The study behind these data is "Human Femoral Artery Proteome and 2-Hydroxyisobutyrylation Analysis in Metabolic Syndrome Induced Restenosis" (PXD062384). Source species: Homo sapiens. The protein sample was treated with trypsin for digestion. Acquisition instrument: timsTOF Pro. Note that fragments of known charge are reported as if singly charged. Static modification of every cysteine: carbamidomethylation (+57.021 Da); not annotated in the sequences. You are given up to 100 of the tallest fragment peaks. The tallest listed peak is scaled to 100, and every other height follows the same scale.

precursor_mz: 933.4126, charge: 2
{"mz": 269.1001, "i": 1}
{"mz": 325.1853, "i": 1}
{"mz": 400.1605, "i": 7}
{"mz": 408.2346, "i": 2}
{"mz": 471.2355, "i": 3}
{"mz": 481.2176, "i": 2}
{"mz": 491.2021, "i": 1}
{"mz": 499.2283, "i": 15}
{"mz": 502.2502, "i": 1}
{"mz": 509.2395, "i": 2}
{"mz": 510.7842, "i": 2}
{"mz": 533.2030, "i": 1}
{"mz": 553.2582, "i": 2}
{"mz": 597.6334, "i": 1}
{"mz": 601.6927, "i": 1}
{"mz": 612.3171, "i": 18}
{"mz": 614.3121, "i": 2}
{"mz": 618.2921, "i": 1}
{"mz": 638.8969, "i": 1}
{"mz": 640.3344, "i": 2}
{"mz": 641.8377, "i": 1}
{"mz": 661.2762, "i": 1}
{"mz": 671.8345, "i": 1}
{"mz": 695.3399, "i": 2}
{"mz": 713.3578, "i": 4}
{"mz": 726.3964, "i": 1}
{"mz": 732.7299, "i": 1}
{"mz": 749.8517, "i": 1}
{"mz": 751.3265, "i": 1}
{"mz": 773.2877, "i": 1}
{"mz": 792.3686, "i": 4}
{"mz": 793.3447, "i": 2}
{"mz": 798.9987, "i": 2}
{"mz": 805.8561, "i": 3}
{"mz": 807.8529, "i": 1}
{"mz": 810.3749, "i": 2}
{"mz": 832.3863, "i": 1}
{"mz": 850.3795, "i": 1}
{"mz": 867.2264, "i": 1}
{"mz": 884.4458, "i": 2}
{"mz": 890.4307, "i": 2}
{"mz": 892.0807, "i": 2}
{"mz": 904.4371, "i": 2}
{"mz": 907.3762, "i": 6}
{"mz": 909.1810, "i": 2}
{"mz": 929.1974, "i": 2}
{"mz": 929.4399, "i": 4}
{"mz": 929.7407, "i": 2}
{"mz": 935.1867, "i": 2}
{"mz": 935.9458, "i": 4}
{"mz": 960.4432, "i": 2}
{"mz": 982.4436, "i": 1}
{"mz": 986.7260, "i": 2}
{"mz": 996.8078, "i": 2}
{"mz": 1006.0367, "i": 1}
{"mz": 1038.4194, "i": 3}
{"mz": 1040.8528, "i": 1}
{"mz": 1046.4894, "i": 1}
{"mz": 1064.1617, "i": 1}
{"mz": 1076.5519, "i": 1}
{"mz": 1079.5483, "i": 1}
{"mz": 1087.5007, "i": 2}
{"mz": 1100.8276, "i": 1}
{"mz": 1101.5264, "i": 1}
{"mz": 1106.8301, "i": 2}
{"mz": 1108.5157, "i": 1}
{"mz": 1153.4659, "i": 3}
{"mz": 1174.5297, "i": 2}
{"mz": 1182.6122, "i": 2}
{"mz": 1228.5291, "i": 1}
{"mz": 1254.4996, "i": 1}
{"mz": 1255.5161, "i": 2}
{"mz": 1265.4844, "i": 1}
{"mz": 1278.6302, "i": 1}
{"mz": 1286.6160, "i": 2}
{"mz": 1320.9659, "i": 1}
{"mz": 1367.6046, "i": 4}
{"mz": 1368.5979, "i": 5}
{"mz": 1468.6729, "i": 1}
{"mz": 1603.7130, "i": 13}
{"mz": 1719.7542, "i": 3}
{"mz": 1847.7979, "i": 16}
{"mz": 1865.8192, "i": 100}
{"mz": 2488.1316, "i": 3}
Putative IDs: {"FDHVITN[Deamidated]MNNN[Deamidated]YEPR": "40%", "FDHVITN[Deamidated]MNN[Deamidated]NYEPR": "40%", "FDHVITN[Deamidated]MN[Deamidated]NNYEPR": "20%"}
The peaks do not settle the modification site.
Protein: Complement C1q subcomponent subunit B (C1QB, P02746); Residues: 142-156; Observed mass: 1864.811 Da
Marked peaks (top candidate): 400.1605 -> b3, 471.2355 -> a4, 481.2176 -> b4-H2O, 499.2283 -> b4, 612.3171 -> b5, 695.3399 -> b6-H2O, 713.3578 -> b6, 793.3447 -> y6, 810.3749 -> b7-H2O, 907.3762 -> y7, 1038.4194 -> y8, 1153.4659 -> y9, 1254.4996 -> y10, 1603.7130 -> y13